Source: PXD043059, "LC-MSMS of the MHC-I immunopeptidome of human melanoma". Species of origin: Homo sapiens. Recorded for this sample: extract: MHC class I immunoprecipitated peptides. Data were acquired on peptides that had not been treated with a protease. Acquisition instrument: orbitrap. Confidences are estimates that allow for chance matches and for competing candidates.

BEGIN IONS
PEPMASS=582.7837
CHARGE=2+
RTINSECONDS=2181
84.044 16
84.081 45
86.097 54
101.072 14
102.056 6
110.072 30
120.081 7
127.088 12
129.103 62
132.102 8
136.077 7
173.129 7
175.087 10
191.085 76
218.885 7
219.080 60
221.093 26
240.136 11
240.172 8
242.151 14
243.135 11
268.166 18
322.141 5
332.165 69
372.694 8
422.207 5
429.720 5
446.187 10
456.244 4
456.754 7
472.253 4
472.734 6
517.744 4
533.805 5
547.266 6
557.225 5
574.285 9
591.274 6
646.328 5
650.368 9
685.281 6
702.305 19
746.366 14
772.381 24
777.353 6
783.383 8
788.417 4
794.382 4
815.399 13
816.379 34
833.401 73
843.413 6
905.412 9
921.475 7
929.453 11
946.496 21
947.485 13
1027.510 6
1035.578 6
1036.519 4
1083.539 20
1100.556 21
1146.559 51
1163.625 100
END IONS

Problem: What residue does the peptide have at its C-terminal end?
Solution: Leucine or isoleucine, L/I.

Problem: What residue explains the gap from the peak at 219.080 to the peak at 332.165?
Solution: Gap of 113.085 observed, consistent with residue mass 113.084 for leucine or isoleucine (L/I).

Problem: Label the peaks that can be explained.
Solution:
132.102 y1
746.366 y6
833.401 y7
946.496 y8
219.080 b2
332.165 b3
777.353 b7
905.412 b8
242.151 y2-H2O
243.135 y2-NH3
815.399 y7-H2O
816.379 y7-NH3
929.453 y8-NH3
268.166 b3-CH4SO
191.085 a2
446.187 internal-SDKD
84.044 Q-NH3 immonium
84.081 K-NH3 immonium
86.097 L/I immonium
101.072 Q immonium

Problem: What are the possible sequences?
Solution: M[Oxidation]AISDKDQQL (very strong, 99%)

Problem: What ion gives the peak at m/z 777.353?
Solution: What appears at m/z 777.353 is b7, namely the first 7 residues (MAISDKD), charge 1+.

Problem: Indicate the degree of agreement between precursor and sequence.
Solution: Calculated m/z 582.7819 implies an error of +3.1 ppm.